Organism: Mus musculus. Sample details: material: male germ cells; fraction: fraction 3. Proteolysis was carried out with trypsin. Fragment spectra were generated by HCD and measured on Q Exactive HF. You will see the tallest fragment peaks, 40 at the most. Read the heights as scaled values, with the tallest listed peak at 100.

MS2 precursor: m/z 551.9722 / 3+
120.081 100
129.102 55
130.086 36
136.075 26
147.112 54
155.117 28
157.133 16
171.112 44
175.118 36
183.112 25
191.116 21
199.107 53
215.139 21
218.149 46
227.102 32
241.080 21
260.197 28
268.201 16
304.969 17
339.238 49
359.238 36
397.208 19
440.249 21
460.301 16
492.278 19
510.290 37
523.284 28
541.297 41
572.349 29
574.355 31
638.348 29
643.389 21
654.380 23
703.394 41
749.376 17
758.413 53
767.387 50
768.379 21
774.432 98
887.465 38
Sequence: TPPTLQELAENSLLK (99%)
Modified residues: none
Elemental formula: C73H124N18O25
Calculated mass: 1652.8985 Da
Error: -2.3 ppm
Backbone bonds with an ion: 10 of 14
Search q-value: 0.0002
Taxon: Mus musculus
Order not shown by the fragments: T1-P2, P3-T4, N11-L13
Matched peaks: 774.432 [y7], 129.102 [y1-H2O], 147.112 [y1], 199.107 [b2], 767.387 [b7], 171.112 [a2], 703.394 [y6], 510.290 [b5], 130.086 [y1-NH3], 574.355 [y5], 638.348 [b6], 260.197 [y2], 440.249 [PTLQ internal], 215.139 [TL internal], 397.208 [b4], 492.278 [b5-H2O], 749.376 [b7-H2O]